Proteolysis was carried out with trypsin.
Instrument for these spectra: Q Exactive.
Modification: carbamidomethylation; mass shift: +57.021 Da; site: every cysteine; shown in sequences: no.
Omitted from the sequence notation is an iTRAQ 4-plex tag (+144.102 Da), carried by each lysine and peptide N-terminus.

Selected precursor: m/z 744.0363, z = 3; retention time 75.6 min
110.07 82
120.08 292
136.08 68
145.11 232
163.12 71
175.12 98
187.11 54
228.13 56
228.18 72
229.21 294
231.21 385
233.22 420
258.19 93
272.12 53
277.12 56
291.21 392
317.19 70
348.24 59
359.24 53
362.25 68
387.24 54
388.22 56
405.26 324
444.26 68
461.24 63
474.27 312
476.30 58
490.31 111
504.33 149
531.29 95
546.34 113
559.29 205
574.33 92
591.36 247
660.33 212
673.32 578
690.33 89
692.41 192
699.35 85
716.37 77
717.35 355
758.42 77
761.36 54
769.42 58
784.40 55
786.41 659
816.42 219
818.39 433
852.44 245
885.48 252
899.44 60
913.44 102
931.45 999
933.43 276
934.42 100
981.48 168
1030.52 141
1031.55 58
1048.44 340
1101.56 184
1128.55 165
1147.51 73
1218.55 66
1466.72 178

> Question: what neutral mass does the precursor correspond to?
Taking the proton mass 1.00728 off the m/z and then multiplying by 3 gives 2229.087 Da.

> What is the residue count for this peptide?
19 residues.

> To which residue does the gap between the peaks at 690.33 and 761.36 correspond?
A gap of 71.03 fits alanine (A), residue mass 71.04.

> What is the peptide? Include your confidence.
EAVDNLVQAVDNGAWQSNR
Probability correct: 98%
Lower-ranked matches: -

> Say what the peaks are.
145.11 = intact tag, 175.12 = y1, 317.19 = a2, 444.26 = b3, 559.29 = b4, 673.32 = b5, 690.33 = y5, 758.42 = a6, 761.36 = y6, 786.41 = b6, 818.39 = y7, 885.48 = b7